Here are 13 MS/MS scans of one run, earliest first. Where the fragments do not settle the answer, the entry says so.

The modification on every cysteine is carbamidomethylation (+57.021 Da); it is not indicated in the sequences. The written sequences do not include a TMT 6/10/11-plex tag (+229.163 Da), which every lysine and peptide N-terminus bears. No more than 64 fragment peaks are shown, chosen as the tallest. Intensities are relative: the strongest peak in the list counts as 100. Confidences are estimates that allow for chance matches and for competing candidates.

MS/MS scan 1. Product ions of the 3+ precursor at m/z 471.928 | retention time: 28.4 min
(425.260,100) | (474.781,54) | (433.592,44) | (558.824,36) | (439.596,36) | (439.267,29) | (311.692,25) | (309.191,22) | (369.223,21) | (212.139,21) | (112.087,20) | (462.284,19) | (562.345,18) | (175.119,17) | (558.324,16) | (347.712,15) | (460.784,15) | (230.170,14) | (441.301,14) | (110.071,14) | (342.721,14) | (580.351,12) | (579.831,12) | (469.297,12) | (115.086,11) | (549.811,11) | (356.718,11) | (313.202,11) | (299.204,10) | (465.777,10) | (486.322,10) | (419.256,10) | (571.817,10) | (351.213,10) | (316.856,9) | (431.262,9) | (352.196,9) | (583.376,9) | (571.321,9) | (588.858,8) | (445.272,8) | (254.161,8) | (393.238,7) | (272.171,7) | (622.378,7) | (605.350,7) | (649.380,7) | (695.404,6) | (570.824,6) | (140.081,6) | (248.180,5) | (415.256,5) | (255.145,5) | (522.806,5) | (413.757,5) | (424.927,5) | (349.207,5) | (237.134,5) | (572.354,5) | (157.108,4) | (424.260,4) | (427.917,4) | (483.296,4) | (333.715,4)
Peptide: unknown

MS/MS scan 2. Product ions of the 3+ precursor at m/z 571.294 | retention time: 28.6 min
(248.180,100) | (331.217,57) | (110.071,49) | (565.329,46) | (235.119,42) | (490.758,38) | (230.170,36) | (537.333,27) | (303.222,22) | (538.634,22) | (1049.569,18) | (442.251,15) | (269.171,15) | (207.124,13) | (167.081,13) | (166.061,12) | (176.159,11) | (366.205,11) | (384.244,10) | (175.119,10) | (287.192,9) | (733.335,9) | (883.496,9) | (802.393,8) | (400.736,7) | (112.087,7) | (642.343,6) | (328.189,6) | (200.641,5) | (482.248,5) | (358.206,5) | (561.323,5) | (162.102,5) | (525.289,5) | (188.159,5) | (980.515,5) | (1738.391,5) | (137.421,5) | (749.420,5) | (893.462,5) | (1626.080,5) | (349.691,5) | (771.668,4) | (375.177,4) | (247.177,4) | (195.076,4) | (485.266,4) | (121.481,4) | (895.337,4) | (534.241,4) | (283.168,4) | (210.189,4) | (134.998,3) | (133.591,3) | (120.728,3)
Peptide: no confident match

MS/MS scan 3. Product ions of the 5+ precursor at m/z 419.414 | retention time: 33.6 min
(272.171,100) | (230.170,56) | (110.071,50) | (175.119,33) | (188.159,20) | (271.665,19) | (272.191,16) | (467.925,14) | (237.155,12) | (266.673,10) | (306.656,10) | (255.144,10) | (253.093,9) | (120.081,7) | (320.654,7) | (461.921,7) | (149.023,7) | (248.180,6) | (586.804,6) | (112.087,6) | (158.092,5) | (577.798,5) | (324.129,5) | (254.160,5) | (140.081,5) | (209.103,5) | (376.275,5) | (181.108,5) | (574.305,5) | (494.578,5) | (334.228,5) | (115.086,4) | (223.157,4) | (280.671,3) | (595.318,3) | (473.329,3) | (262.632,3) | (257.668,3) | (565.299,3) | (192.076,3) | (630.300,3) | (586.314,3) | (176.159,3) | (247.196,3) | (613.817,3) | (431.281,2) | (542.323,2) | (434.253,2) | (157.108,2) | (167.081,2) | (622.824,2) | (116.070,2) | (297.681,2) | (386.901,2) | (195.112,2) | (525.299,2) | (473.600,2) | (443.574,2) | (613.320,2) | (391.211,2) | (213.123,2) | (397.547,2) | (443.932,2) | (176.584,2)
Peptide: none found

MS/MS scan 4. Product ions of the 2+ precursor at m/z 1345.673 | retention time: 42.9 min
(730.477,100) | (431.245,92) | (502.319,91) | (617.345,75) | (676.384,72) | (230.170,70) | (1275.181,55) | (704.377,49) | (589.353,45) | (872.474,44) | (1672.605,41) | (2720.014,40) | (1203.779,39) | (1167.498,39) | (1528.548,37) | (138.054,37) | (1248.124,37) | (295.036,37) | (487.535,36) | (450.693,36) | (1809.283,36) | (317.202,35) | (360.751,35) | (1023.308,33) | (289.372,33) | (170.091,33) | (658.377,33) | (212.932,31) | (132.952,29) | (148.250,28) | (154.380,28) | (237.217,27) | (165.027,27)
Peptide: SNVSSPAT[+79.9663]PTASSSSSTTPTRK with an M+1 precursor
ID confidence: 75%
Fragment ions:
ion	m/z
y4	730.477
b2	431.245
a3	502.319
b4	617.345
a5	676.384
intact tag	230.170
b5	704.377
a4	589.353
b7	872.474
b1	317.202

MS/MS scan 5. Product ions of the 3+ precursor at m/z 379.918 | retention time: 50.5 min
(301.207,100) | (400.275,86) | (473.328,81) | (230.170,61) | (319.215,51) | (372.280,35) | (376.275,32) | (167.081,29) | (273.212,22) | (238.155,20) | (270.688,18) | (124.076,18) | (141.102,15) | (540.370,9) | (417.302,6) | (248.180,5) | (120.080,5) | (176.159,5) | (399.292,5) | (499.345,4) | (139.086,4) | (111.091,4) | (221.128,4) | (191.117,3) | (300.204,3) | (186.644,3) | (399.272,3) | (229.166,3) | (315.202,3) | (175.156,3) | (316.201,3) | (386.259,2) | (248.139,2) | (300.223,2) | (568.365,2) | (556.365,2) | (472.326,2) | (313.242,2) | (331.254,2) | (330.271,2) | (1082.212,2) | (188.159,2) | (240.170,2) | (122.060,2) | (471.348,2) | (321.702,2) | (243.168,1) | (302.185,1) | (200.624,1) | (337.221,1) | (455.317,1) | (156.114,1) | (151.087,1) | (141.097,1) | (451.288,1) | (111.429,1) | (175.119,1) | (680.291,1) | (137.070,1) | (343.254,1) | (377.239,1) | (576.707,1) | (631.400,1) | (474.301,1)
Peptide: APVAPPK
ID confidence: 40%
Fragment ions:
ion	m/z
b1	301.207
y2	473.328
intact tag	230.170
y1	376.275
a1	273.212
a4	540.370
b4	568.365
y2-H2O	455.317

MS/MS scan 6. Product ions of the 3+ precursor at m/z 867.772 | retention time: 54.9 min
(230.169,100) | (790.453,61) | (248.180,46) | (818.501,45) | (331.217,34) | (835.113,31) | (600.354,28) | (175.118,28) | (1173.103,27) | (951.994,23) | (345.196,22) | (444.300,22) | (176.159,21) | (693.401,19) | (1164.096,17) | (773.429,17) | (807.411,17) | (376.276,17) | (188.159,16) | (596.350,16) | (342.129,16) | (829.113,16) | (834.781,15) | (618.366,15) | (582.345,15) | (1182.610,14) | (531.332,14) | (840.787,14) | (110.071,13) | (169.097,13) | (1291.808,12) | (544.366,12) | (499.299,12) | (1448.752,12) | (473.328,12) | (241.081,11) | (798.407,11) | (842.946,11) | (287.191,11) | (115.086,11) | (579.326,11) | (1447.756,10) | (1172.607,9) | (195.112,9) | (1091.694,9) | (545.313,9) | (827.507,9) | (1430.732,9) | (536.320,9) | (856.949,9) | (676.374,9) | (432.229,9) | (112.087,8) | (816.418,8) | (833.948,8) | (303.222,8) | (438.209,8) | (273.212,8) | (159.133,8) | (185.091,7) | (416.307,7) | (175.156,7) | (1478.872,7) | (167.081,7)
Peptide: no reliable match

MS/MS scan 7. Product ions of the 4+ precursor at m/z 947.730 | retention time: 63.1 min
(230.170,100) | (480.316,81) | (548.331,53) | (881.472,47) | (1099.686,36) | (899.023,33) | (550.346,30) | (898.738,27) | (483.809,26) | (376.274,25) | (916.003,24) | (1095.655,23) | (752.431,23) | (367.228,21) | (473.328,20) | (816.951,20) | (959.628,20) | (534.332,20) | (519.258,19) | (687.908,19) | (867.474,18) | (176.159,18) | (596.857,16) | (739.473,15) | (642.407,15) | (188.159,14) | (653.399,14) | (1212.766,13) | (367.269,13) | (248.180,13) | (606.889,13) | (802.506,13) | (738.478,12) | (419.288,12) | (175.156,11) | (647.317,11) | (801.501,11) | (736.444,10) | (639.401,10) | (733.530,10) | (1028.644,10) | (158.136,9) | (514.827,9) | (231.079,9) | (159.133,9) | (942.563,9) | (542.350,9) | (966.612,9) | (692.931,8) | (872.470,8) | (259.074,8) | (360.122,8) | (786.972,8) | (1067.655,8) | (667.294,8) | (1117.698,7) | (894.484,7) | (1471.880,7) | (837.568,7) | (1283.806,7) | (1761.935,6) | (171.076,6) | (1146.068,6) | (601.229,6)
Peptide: no reliable match

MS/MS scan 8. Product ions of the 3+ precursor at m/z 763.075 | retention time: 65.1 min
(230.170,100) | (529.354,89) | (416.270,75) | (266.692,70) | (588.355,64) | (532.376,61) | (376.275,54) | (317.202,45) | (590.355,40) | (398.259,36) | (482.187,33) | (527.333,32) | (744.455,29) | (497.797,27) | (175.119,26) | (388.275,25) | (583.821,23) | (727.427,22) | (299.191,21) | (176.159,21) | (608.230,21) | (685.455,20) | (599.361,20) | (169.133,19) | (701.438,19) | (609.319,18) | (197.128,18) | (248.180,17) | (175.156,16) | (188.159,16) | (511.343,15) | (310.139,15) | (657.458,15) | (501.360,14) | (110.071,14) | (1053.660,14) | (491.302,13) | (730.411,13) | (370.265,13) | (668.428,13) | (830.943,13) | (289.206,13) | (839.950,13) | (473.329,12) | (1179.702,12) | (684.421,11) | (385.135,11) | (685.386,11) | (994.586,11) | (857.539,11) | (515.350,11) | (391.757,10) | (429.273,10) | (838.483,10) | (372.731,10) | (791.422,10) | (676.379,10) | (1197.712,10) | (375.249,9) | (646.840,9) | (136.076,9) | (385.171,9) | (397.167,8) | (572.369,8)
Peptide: no peptide assigned

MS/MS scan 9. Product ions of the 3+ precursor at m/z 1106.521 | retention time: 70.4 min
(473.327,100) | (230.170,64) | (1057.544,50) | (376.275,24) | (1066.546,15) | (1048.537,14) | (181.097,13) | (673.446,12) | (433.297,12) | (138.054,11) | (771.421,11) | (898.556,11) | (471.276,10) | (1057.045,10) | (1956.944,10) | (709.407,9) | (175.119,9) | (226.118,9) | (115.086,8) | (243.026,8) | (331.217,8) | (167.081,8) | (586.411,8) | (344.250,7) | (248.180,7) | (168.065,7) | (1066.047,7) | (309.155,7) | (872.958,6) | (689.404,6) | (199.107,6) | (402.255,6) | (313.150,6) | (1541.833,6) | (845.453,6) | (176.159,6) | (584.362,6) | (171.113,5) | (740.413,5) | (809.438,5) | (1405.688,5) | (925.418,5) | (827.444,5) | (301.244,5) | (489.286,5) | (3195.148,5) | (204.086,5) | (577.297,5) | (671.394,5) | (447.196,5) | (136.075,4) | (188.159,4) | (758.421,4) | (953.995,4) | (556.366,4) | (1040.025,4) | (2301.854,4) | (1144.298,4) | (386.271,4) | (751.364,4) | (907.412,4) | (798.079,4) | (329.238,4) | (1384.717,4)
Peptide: no confident match

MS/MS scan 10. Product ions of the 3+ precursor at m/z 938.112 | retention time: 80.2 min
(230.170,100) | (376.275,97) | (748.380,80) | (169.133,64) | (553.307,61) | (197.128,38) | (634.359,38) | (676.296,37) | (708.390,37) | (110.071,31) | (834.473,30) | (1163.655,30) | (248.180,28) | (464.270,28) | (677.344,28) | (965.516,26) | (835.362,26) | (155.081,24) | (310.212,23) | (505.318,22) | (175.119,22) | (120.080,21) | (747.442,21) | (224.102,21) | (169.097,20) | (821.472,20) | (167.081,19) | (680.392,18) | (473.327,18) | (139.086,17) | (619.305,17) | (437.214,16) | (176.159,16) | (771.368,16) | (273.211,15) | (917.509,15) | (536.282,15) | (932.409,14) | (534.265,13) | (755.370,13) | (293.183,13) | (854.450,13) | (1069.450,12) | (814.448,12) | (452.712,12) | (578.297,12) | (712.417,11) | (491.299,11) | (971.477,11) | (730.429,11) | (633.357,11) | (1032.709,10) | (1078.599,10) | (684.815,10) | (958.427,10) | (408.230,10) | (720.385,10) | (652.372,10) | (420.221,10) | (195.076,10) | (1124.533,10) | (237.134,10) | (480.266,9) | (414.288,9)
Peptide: unknown

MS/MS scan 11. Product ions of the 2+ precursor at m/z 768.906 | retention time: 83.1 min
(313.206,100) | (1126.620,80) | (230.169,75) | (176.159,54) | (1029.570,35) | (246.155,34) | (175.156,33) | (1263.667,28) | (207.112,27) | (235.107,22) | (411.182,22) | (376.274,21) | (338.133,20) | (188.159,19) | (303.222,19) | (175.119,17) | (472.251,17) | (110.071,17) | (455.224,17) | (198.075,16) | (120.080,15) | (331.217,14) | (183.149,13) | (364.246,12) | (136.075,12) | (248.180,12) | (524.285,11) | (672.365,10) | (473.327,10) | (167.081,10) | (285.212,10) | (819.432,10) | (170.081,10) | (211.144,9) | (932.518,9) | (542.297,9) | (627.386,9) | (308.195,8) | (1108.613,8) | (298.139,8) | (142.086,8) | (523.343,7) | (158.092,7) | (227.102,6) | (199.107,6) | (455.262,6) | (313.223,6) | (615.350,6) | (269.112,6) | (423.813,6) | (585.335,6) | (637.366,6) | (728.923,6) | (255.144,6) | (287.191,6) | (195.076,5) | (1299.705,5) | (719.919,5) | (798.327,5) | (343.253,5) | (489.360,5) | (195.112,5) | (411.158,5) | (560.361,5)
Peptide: unassigned

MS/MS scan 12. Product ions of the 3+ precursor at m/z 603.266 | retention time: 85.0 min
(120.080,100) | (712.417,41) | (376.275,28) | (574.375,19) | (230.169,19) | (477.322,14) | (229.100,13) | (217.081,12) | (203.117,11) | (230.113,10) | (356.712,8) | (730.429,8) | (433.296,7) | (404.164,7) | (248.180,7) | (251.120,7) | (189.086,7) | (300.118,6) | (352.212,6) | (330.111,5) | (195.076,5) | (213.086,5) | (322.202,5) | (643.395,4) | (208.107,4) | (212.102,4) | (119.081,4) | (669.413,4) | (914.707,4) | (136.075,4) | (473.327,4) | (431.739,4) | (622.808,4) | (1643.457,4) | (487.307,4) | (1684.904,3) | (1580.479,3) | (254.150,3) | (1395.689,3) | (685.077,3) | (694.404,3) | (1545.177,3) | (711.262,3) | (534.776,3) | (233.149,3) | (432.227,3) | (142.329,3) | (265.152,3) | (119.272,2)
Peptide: unassigned

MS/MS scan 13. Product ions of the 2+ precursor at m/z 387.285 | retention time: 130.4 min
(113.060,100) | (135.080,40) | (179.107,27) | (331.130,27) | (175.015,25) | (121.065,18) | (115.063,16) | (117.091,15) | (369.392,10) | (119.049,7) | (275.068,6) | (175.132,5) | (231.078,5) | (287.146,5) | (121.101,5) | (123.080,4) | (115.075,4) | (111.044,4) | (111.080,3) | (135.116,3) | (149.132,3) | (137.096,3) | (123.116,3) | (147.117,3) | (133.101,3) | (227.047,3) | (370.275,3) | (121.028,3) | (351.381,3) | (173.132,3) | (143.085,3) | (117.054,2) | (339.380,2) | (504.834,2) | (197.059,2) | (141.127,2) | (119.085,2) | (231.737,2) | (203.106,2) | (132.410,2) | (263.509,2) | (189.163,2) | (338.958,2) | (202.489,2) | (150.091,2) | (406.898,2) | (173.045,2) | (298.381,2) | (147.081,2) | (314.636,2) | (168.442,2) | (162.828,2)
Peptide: no peptide assigned

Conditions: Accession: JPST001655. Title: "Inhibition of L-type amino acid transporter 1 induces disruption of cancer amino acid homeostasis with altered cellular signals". Sample organism: Homo sapiens. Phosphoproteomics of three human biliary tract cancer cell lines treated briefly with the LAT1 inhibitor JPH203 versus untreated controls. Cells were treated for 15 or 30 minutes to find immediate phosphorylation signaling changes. Recorded for this sample: material: biliary tract cancer cells; strain: KKU-213; time: 30 min; extract: Fe(III)-IMAC phosphopeptide enrichment. Digested with trypsin. MS instrument: Q Exactive.